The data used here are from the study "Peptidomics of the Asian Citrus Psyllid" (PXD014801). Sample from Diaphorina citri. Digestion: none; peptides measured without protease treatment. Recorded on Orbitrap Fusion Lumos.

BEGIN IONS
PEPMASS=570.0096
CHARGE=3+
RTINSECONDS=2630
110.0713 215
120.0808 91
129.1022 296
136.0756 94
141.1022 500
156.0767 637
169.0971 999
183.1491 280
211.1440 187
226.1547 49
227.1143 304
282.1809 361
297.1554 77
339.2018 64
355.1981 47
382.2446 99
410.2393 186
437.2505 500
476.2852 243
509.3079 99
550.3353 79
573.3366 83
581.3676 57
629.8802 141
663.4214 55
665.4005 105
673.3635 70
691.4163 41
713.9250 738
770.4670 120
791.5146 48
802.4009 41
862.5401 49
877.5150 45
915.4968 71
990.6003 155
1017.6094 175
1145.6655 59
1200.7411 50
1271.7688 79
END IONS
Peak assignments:
169.0971 b2
713.9250 y14^2
156.0767 y1
437.2505 y4
141.1022 a2
282.1809 b3
227.1143 y2
183.1491 int PL-28
476.2852 y14^3
110.0713 H immonium
211.1440 int PL
410.2393 int PALGA
1017.6094 y9
629.8802 y12^2
770.4670 y15^2
665.4005 y13^2
509.3079 y9^2
573.3366 y11^2
550.3353 y5
1271.7688 b13
339.2018 int PALG
1145.6655 y11
581.3676 int PEKLI
663.4214 y6
791.5146 y7
355.1981 int PEK
691.4163 b8
Top hit: APLPALGAPEKLIPIAH (99%)
Molecular formula: C81H134N20O20 | Precursor error: -0.8 ppm | Bonds covered: 12 of 16 | Residues the ladder does not order: A1-P2, G7-A8, P9-E10, P14-I15